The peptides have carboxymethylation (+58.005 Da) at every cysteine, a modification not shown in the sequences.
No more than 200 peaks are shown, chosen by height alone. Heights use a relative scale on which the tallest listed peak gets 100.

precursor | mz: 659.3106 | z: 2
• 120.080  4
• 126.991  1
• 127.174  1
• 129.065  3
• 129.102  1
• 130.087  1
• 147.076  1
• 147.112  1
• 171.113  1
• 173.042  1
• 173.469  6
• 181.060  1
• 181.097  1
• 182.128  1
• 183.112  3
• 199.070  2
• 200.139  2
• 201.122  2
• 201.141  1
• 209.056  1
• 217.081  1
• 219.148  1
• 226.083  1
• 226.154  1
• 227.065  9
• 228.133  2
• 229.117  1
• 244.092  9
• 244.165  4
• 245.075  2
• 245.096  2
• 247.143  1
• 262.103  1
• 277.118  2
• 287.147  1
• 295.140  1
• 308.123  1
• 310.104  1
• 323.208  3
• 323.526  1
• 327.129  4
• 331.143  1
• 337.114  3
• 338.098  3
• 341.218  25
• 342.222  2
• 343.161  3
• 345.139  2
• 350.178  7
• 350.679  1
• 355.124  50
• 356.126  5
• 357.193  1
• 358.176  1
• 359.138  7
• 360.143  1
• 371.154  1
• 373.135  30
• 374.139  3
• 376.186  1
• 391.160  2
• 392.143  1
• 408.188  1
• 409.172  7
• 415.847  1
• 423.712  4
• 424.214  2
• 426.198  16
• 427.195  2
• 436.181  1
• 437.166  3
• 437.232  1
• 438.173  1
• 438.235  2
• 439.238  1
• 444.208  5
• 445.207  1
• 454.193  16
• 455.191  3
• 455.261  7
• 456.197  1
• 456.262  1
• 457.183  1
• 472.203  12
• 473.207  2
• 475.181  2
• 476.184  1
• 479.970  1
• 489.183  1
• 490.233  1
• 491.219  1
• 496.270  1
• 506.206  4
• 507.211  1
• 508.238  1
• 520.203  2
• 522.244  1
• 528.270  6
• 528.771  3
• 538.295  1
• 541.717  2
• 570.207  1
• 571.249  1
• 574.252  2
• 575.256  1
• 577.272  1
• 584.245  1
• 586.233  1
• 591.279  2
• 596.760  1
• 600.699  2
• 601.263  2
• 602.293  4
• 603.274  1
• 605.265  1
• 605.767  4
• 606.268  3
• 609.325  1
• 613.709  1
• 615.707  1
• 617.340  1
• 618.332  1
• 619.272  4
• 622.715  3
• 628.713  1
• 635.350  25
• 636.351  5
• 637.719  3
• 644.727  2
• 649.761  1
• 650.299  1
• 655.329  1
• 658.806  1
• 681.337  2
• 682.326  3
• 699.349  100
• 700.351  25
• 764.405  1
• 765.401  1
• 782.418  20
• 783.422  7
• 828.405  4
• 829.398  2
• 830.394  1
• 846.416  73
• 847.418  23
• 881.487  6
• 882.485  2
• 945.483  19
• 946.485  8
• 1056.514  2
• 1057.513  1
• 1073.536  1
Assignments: imm(F) (120.08), y1-H2O (129.10), y1-NH3 (130.09), y1 (147.11), internal QV-CO (200.14), internal QV-CO 13C (201.14), a2 (217.08), internal VF-CO (219.15), y2-H2O (226.15), b2-H2O (227.07), internal QV (228.13), internal DQ (244.09), y2 (244.17), b2 (245.08), internal PM[+15.9949] (245.10), internal VF (247.14), y3-H2O (323.21), y3 (341.22), y3 13C (342.22), internal DQV (343.16), a3 (345.14), y6^2 (350.18), y6^2 13C (350.68), b3-H2O (355.12), b3-H2O 13C (356.13), internal PM[+15.9949]N (359.14), internal PM[+15.9949]N 13C (360.14), b3 (373.14), b3 13C (374.14), y7^2 (423.71), y7^2 13C (424.21), y4-NH3 (438.24), y4-NH3 13C (439.24), a4 (444.21), a4 13C (445.21), b4-H2O (454.19), y4 (455.26), y4 13C (456.26), b4 (472.20), b4 13C (473.21), internal DQVF (490.23), internal FPM[+15.9949]N (506.21), internal FPM[+15.9949]N 13C (507.21), y5-CH4SO (538.30), a5 (591.28), b5-H2O (601.26), y5 (602.29), b5 (619.27), y6-CH4SO (635.35), y6-CH4SO 13C (636.35), parent-H2O^2 (650.30), y6-NH3 (682.33), y6 (699.35), y6 13C (700.35), y7-CH4SO (782.42), y7-CH4SO 13C (783.42), y7-NH3 (829.40), y7-NH3 13C (830.39), y7 (846.42), y7 13C (847.42), y8-CH4SO (881.49), y8-CH4SO 13C (882.49), y8 (945.48), y8 13C (946.49), y9-NH3 (1056.51), y9-NH3 13C (1057.51), y9 (1073.54)
Leading candidate: EDQVFPM[+15.9949]NPPK
Confidence: confident, 99%
Chemical formula: C58H88N14O19S
Calculated mass: 1316.6071 Da
Precursor mass error: -0.3 ppm
Explained intensity: 80%
Backbone bonds with an ion: 9 of 10
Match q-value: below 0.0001
Observed mass: 1316.607 Da
Residues whose order the peaks leave open: E1-D2

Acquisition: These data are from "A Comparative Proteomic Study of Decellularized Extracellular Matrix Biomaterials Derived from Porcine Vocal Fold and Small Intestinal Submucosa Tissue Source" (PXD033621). The biological material was derived from Sus scrofa. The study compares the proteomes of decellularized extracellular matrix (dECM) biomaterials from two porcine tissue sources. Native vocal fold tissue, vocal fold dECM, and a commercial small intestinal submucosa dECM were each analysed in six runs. Sample details: material: vocal fold; treatment: decellularized. Proteins were digested with trypsin. Mass spectrometer: Orbitrap Fusion.